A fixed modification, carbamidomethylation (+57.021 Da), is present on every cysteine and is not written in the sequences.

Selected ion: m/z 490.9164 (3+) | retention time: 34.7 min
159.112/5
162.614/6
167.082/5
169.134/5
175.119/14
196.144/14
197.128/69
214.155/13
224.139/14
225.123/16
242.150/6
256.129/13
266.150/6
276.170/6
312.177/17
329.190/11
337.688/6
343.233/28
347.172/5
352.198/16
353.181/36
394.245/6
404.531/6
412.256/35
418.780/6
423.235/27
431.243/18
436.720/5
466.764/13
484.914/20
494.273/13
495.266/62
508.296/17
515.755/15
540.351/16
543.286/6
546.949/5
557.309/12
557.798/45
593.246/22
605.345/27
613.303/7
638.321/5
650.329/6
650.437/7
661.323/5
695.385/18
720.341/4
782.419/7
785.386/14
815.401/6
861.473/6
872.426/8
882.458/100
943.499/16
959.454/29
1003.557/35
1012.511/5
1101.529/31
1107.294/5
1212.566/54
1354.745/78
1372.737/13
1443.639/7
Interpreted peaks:
  197.128 internal PV
  1212.566 y11-NH3
  353.181 b3-NH3
  1003.557 y10-H3PO4
  412.256 y4-H3PO4
  1101.529 y10
  959.454 y8
  343.233 y3
  423.235 b4-H2O
  484.914 p-H2O^3
  431.243 y8-H3PO4^2
  540.351 y5-H3PO4
  225.123 b2-NH3
  352.198 b3-H2O
  943.499 b9-H2O
  515.755 y9^2
  785.386 y6
  224.139 b2-H2O
  494.273 b5-H2O
  466.764 y9-H3PO4^2
  214.155 a2
  872.426 y7
  861.473 y8-H3PO4
  276.170 internal FK
  815.401 b8-H2O
  242.150 b2
  169.134 internal PV-CO
  638.321 y5
  436.720 y7^2
Assignment: QLQAASSFKS(ph)PVK
Confidence in the match: high, 99%
Modified residues: phosphorylation on S10
Molecular formula: C62H104N17O22P
Calculated monoisotopic mass: 1469.7279 Da
Matched intensity: 50%
Cleavages seen: 8 of 12
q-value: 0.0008
Source protein: Casein kinase II subunit beta (LOC113119509, A0A6P6RH92)
Protein positions: 200-212
Peptide ends: one end was not made by the enzyme
Stretches of unproven order: Q1-L2, K9-S10, P11-K13

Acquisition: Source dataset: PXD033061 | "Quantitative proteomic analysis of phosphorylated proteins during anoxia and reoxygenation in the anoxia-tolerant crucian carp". This sample is of Carassius carassius origin. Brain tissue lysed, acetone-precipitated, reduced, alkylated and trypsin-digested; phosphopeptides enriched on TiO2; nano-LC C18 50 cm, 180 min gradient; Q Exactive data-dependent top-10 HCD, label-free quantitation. Sample details: material: brain; extract: phosphopeptides (TiO2 enrichment). Digested with trypsin. Data acquired on Q Exactive.